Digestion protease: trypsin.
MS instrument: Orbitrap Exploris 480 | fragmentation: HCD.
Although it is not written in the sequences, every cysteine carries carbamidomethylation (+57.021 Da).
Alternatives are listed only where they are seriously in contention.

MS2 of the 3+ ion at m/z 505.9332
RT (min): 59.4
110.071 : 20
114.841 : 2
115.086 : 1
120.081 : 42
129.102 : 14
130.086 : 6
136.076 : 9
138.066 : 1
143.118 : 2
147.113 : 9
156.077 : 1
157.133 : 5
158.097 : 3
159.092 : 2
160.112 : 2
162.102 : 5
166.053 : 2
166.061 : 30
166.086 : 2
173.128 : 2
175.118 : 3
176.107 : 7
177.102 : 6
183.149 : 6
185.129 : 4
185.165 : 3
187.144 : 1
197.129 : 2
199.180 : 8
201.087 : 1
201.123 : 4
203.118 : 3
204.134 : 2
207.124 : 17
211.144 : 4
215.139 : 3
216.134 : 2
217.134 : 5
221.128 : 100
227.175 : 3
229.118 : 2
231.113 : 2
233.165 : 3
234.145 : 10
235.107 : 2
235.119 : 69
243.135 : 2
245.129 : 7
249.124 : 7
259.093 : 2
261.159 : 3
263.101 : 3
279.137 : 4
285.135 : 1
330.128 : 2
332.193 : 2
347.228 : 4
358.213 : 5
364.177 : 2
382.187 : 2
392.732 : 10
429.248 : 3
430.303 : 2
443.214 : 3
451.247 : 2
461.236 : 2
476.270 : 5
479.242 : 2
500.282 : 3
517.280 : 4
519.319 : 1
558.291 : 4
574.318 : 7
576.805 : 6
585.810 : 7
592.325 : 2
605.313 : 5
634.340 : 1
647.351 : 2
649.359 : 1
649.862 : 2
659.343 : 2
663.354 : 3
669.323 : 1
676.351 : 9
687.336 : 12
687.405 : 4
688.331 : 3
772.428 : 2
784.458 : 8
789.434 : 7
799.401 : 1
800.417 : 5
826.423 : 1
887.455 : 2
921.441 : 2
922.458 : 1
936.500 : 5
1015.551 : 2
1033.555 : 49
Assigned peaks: 147.113 y1 | 234.145 y2 | 347.228 y3 | 476.270 y4 | 605.313 y5 | 676.351 y6 | 789.434 y7 | 936.500 y8 | 1033.555 y9 | 517.280 y9++ | 585.810 y10++ | 634.340 y11++ | 249.124 b2 | 364.177 b6++ | 129.102 y1-H2O | 130.086 y1-NH3 | 216.134 y2-H2O | 1015.551 y9-H2O | 576.805 y10-H2O++ | 231.113 b2-H2O | 221.128 a2 | 157.133 int(LA-CO) | 173.128 int(IS-CO) | 185.129 int(LA) | 201.087 int(AE) | 201.123 int(IS) | 207.124 int(PH-CO) | 215.139 int(EI-CO) | 217.134 int(FP-CO) | 233.165 int(FL-CO) | 235.119 int(PH) | 243.135 int(EI) | 245.129 int(FP) | 259.093 int(EE) | 261.159 int(FL) | 330.128 int(AEE) | 358.213 int(PFL) | 382.187 int(FPH) | 429.248 int(PFLA) | 443.214 int(LAEE) | 479.242 int(FPHP) | 558.291 int(PFLAE) | 592.325 int(PHPFL) | 687.336 int(PFLAEE) | 110.071 imm(H) | 120.081 imm(F)
Interpretation: TFPHPFLAEEISK
Est. probability: 0.99
PTMs: none
Chemical formula: C72H106N16O20
Calculated monoisotopic mass: 1514.7769 Da
Precursor error: +0.6 ppm
Share of listed intensity explained: 72%
Precursor neutral mass: 1514.778 Da
Likely co-fragmented peptide: LLPLIEQGK/2 at m/z 505.82, with 204.134 y2 | 227.175 b2 | 332.193 y3 | 461.236 y4 | 574.318 y5 | 687.405 y6 | 784.458 y7